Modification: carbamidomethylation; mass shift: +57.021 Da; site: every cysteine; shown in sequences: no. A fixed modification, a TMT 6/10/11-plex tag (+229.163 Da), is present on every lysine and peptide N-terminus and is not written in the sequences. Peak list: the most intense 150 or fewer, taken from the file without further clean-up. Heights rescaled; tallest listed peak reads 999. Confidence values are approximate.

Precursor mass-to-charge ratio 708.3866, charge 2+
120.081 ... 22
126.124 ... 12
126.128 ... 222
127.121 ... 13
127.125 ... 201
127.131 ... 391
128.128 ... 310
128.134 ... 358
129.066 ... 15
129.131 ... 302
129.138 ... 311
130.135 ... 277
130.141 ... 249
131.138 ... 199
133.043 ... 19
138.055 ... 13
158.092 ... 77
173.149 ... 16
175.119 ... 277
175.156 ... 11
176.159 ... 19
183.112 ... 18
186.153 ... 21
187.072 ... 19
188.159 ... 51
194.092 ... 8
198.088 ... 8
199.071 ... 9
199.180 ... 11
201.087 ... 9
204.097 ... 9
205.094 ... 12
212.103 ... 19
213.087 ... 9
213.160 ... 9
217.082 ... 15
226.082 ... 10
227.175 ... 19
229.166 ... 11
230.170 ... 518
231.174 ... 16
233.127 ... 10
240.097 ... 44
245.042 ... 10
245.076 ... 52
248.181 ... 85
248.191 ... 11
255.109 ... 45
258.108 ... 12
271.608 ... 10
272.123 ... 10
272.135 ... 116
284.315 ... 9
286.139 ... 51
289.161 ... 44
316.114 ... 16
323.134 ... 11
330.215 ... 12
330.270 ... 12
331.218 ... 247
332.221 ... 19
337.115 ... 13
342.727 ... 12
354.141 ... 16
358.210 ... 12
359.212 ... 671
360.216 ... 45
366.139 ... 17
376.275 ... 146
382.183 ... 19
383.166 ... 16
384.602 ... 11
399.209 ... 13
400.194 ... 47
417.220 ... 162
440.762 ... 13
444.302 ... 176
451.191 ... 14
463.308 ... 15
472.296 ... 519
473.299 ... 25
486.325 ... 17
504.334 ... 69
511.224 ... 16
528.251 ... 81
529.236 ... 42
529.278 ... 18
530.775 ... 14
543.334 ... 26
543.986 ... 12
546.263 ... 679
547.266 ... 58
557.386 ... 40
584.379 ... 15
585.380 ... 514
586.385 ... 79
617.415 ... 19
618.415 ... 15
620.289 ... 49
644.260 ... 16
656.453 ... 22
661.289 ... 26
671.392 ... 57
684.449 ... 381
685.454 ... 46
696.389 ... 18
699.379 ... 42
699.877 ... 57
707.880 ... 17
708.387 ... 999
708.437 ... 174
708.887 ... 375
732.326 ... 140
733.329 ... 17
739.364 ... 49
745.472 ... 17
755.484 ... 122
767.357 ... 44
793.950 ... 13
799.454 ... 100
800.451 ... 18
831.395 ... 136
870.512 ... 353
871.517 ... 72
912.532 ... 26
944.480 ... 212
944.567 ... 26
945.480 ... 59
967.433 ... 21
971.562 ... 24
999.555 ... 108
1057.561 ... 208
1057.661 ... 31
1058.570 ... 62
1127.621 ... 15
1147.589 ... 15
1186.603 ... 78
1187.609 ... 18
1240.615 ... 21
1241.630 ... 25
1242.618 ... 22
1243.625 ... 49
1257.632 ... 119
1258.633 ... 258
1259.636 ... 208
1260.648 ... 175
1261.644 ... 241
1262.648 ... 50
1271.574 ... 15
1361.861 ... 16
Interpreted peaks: {"175.119": "y1 +R", "289.161": "y2 +N", "417.220": "y3 +Q", "546.263": "y4 +E", "661.289": "y5 +D", "732.326": "y6 +A", "831.395": "y7 +V", "944.480": "y8 +L", "1057.561": "y9 +I", "359.212": "b1 +E", "472.296": "b2 +I", "585.380": "b3 +L", "684.449": "b4 +V", "755.484": "b5 +A", "870.512": "b6 +D", "999.555": "b7 +E", "1127.621": "b8 +Q", "158.092": "y1-NH3", "272.135": "y2-NH3", "399.209": "y3-H2O", "400.194": "y3-NH3", "528.251": "y4-H2O", "529.236": "y4-NH3", "644.260": "y5-NH3", "331.218": "a1", "444.302": "a2", "557.386": "a3", "656.453": "a4", "971.562": "a7", "699.379": "prec-H2O²⁺", "699.877": "prec-NH3²⁺", "708.387": "prec²⁺", "187.072": "int AD", "199.180": "int IL-CO", "213.160": "int LV", "217.082": "int DE-CO", "227.175": "int IL", "240.097": "int EQ-H2O", "245.076": "int DE", "258.108": "int EQ", "286.139": "int VAD", "316.114": "int ADE", "230.170": "tag ion", "126.124": "reporter", "126.128": "reporter", "127.121": "reporter", "127.125": "reporter", "127.131": "reporter", "128.128": "reporter", "128.134": "reporter", "129.131": "reporter", "129.138": "reporter", "130.135": "reporter", "130.141": "reporter", "131.138": "reporter", "231.174": "tag ion 13C", "332.221": "a1 13C", "360.216": "b1 13C", "473.299": "b2 13C", "547.266": "y4 13C", "586.385": "b3 13C", "685.454": "b4 13C", "708.887": "prec²⁺ 13C", "733.329": "y6 13C", "871.517": "b6 13C", "945.480": "y8 13C", "1058.570": "y9 13C"}
Suggested sequence: EILVADEQNR - 0.99
Modified residues: only the fixed ones; Formula: C57[13C]4H103N16[15N]O21; Calculated mass: 1414.7619 Da; Precursor error: -2.3 ppm; Share of listed intensity explained: 78%; Bonds covered: 9 of 9; Species: Homo sapiens

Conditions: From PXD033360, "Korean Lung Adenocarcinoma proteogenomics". Species: Homo sapiens. Experimental condition: material: lung tissue; clinical group: never-smoker lung adenocarcinoma without EGFR or ALK alteration; extract: tryptic peptides, high-pH reversed-phase fraction, global proteome; fraction: 21. Peptides were produced with trypsin as the protease. Mass spectrometer Q Exactive, fragmentation HCD.